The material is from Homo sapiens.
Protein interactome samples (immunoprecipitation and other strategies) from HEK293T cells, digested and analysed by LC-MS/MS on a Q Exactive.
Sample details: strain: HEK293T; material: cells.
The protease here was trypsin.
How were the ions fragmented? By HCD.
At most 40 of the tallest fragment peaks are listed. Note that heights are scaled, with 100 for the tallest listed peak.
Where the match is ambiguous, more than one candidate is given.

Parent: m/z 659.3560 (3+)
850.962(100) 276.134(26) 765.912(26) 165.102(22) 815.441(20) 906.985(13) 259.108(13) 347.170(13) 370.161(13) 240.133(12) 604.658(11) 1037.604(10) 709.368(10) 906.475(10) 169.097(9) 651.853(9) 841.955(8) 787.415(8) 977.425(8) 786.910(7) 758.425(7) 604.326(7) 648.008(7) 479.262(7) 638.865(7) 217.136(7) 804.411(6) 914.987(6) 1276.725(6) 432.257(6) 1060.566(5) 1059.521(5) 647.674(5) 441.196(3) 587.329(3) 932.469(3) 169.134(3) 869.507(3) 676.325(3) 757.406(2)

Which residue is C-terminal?
It is lysine (K).

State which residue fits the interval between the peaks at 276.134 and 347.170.
The difference is 71.036, which corresponds to alanine (A), residue mass 71.037.

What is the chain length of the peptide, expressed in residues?
The peptide has 16 residues.

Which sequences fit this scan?
FQAVLDELKQKEDREK
Estimated confidence: very high
Alternatives: none

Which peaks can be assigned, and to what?
432.257 -> y3, 676.325 -> y5, 804.411 -> y6, 932.469 -> y7, 1060.566 -> y8, 587.329 -> y9^2, 651.853 -> y10^2, 709.368 -> y11^2, 765.912 -> y12^2, 815.441 -> y13^2, 914.987 -> y15^2, 276.134 -> b2, 347.170 -> b3, 850.962 -> b14^2, 757.406 -> y12-NH3^2, 259.108 -> b2-NH3, 841.955 -> b14-H2O^2, 906.475 -> b15-H2O^2, 906.985 -> b15-H2O^2+i

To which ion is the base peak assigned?
The peak at m/z 850.962 is b14^2: the first 14 residues (FQAVLDELKQKEDR), charge 2+.

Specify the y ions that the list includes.
y3, y5, y6, y7, y8, y9, y10, y11, y12, y13 and y15.

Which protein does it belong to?
Transcription initiation factor TFIID subunit 7 (TAF7, Q15545), residues 318 to 333.